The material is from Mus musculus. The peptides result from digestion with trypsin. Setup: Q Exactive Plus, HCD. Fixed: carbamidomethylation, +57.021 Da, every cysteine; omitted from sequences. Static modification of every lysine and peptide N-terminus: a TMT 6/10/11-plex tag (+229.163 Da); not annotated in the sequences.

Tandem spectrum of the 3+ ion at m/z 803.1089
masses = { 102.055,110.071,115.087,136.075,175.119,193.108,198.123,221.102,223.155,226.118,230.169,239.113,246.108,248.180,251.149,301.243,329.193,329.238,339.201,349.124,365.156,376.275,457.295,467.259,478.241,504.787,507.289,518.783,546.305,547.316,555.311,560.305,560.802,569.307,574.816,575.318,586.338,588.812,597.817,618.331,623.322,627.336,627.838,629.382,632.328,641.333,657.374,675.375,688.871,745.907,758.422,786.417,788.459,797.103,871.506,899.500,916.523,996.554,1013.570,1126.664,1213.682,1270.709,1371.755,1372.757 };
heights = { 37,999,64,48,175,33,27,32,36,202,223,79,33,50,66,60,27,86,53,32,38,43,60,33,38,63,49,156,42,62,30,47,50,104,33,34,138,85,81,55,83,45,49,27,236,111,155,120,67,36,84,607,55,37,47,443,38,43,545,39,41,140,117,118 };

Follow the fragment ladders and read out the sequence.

Precursor neutral mass is 2406.305 Da (m/z 803.1089, charge state 3+).

For the y series, read from the C-terminus and start from water plus a proton (19.018):
y1 175.119: +156.101 = R
y? 547.316: +372.197 = a gap (residues unknown)
y? 675.375: +128.059 = Q
y? 788.459: +113.084 = L/I
y? 916.523: +128.064 = Q
y? 1013.570: +97.047 = P
y? 1213.682: +200.112 = a gap that could be L/I + S, or T + V
y? 1270.709: +57.027 = G
y? 1371.755: +101.046 = T
Remainder from the last y ion to MH+: 1035.56 = a gap (residues unknown)

From the N-terminus, the b series, with one proton (1.007) as its origin:
b1 329.238: +328.231 = V with the terminal +229.16
b2 457.295: +128.057 = Q
b3 586.338: +129.043 = maybe E
b4 657.374: +71.036 = A
b5 786.417: +129.043 = E
b6 899.500: +113.083 = L/I

From b 899.500, y 1371.755 and the neutral mass: 137.06 = H

These steps get as far as VQ{129.043}AELHTG{200.112}PQLQ{372.197}R, leaving the gaps open. L = Leu or Ile.

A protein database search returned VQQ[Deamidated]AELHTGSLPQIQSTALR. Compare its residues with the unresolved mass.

Q[Deamidated] weighs 129.043, for the gap of 129.043.
SL weighs 200.116, for the gap of 200.112.
STAL weighs 372.201, for the gap of 372.197.
The whole peptide comes to 2406.307 Da, against 2406.305 measured.

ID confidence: 95%
Matched peaks:
175.119 y(1)
547.316 y(5)
675.375 y(6)
788.459 y(7)
916.523 y(8)
1013.570 y(9)
507.289 y(9)^2
1213.682 y(11)
1270.709 y(12)
1371.755 y(13)
329.238 b(1)
457.295 b(2)
586.338 b(3)
657.374 b(4)
786.417 b(5)
899.500 b(6)
518.783 b(7)^2
569.307 b(8)^2
597.817 b(9)^2
641.333 b(10)^2
745.907 y(14)-H2O^2
560.305 b(8)-H2O^2
588.812 b(9)-H2O^2
632.328 b(10)-H2O^2
688.871 b(11)-H2O^2
301.243 a(1)
629.382 a(4)
758.422 a(5)
871.506 a(6)
797.103 p-H2O^3
198.123 int. PQ-CO
221.102 int. HT-H2O
223.155 int. LH-CO
226.118 int. PQ
239.113 int. HT
246.108 int. TGS
251.149 int. LH
339.201 int. LPQ
467.259 int. PQIQ
102.055 imm. E
110.071 imm. H
230.169 tag ion
560.802 b(8)-H2O^2 iso1
1372.757 y(13) iso1